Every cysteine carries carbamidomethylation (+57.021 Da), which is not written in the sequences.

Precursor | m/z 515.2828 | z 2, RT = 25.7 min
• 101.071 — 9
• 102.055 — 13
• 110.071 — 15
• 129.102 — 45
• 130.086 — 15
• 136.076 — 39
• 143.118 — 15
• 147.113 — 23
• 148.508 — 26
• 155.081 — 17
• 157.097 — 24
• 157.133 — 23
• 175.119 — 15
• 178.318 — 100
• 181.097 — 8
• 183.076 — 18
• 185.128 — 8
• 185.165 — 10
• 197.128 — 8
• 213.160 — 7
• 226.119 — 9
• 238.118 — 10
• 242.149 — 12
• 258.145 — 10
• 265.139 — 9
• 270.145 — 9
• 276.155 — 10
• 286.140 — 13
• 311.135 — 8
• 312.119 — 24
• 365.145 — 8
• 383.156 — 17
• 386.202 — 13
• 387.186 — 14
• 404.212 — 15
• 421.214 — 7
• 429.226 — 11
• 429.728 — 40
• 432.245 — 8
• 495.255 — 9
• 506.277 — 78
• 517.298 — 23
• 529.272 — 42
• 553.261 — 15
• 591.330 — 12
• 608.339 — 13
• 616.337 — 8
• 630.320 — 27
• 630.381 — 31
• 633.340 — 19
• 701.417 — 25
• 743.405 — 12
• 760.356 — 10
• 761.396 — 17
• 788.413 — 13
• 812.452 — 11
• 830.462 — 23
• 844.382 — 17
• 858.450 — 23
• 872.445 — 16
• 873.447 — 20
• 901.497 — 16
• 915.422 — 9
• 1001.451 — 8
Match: QAEALLQEK, probability 0.99
Molecular formula: C44H76N12O16; Bond coverage: 8 of 8; Order not shown by the fragments: none
Fragment ions:
• 101.071 — 9 "a1"
• 102.055 — 13 "immonium E"
• 110.071 — 15 "unassigned"
• 129.102 — 45 "y1-H2O"
• 130.086 — 15 "y1-NH3"
• 136.076 — 39 "unassigned"
• 143.118 — 15 "unassigned"
• 147.113 — 23 "y1"
• 148.508 — 26 "unassigned"
• 155.081 — 17 "unassigned"
• 157.097 — 24 "unassigned"
• 157.133 — 23 "unassigned"
• 175.119 — 15 "unassigned"
• 178.318 — 100 "unassigned"
• 181.097 — 8 "unassigned"
• 183.076 — 18 "b2-NH3"
• 185.128 — 8 "unassigned"
• 185.165 — 10 "unassigned"
• 197.128 — 8 "unassigned"
• 213.160 — 7 "unassigned"
• 226.119 — 9 "unassigned"
• 238.118 — 10 "unassigned"
• 242.149 — 12 "unassigned"
• 258.145 — 10 "y2-H2O"
• 265.139 — 9 "unassigned"
• 270.145 — 9 "unassigned"
• 276.155 — 10 "y2"
• 286.140 — 13 "unassigned"
• 311.135 — 8 "b3-H2O"
• 312.119 — 24 "b3-NH3"
• 365.145 — 8 "unassigned"
• 383.156 — 17 "b4-NH3"
• 386.202 — 13 "y3-H2O"
• 387.186 — 14 "y3-NH3"
• 404.212 — 15 "y3"
• 421.214 — 7 "unassigned"
• 429.226 — 11 "unassigned"
• 429.728 — 40 "unassigned"
• 432.245 — 8 "unassigned"
• 495.255 — 9 "b5-H2O"
• 506.277 — 78 "parent-H2O++"
• 517.298 — 23 "y4"
• 529.272 — 42 "unassigned"
• 553.261 — 15 "unassigned"
• 591.330 — 12 "unassigned"
• 608.339 — 13 "b6-H2O"
• 616.337 — 8 "unassigned"
• 630.320 — 27 "unassigned"
• 630.381 — 31 "y5"
• 633.340 — 19 "unassigned"
• 701.417 — 25 "y6"
• 743.405 — 12 "unassigned"
• 760.356 — 10 "unassigned"
• 761.396 — 17 "unassigned"
• 788.413 — 13 "unassigned"
• 812.452 — 11 "y7-H2O"
• 830.462 — 23 "y7"
• 844.382 — 17 "unassigned"
• 858.450 — 23 "unassigned"
• 872.445 — 16 "unassigned"
• 873.447 — 20 "unassigned"
• 901.497 — 16 "y8"
• 915.422 — 9 "unassigned"
• 1001.451 — 8 "unassigned"

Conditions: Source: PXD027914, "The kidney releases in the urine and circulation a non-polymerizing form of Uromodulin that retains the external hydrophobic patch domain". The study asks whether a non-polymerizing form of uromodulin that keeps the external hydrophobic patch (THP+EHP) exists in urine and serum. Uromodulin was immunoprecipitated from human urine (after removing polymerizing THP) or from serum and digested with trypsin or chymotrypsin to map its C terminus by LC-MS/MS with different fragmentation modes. Experimental condition: organism: Homo sapiens; method: Orbitrap Fusion Lumos, trypsin digest, EThcD. For digestion, trypsin was used. The spectra were recorded with HCD fragmentation.